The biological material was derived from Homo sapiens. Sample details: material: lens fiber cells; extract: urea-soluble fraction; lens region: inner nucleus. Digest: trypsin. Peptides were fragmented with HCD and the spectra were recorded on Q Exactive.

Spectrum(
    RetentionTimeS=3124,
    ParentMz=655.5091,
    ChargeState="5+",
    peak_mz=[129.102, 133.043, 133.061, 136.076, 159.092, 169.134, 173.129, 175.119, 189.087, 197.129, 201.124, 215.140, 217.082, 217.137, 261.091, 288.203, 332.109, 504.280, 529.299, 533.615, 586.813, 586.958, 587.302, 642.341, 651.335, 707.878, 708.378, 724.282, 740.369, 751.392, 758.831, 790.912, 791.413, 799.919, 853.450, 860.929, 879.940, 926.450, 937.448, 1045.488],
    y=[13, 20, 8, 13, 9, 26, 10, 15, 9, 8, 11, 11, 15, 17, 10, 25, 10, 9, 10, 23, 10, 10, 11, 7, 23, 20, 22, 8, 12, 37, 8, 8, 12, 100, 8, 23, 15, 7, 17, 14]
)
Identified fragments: 175.119: y1 +R | 288.203: y2 +I | 504.280: y4 +SE | 529.299: y8++ | 586.813: y9++ +D | 651.335: y10++ +Q(deam) | 707.878: y11++ +I | 751.392: y12++ +S | 799.919: y13++ +P | 533.615: y13+++ | 879.940: y14++ +C(cam) | 586.958: y14+++ | 937.448: y15++ +D | 1045.488: y17++ +SE | 790.912: y13-H2O++ | 791.413: y13-NH3++ | 217.082: a2 | 173.129: int LS-CO | 201.124: int LS | 261.091: int ME | 332.109: int SED | 133.043: Imm-C(cam) | 708.378: y11++ isotope
Possible identities:
* EDHKGLMMELSEDC(cam)PSIQ(deam)DRFHLSEIR (prob. 0.90)
Chemical formula: C137H217N39O48S3
Theoretical neutral mass: 3272.4900 Da
Precursor mass error: +5.8 ppm
Intensity explained: 69%
Protein: Gamma-crystallin C (CRYGC, P07315)
Species: Homo sapiens
Precursor neutral mass: 3272.509 Da
Stretches of unproven order: E1-L10, S11-E12, R20-L23, S24-E25